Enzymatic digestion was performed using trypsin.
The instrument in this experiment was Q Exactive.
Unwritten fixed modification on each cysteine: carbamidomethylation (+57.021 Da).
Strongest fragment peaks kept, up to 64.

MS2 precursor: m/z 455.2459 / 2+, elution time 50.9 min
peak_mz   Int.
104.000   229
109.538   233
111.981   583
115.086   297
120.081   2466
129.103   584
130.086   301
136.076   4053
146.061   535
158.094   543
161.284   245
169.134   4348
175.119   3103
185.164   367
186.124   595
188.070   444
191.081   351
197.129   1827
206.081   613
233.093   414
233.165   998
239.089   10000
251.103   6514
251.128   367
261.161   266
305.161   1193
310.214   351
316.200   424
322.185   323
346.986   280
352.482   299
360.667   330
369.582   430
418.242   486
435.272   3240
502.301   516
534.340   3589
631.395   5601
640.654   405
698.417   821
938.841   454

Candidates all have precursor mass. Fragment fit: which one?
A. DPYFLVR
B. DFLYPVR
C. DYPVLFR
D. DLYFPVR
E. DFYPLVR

The answer is DYPVLFR, option C. b and y ions with a match: 2 for A, 1 for B, 6 for C, 1 for D and 1 for E.

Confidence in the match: near certain, 99%
Fragment annotation: 120.081 (imm F), 136.076 (imm Y), 158.094 (y1-NH3), 169.134 (int PV-CO), 175.119 (y1), 197.129 (int PV), 233.165 (int LF-CO), 251.103 (a2), 261.161 (int LF), 305.161 (y2-NH3), 310.214 (int PVL), 316.200 (y5++), 322.185 (y2), 418.242 (y3-NH3), 435.272 (y3), 534.340 (y4), 631.395 (y5)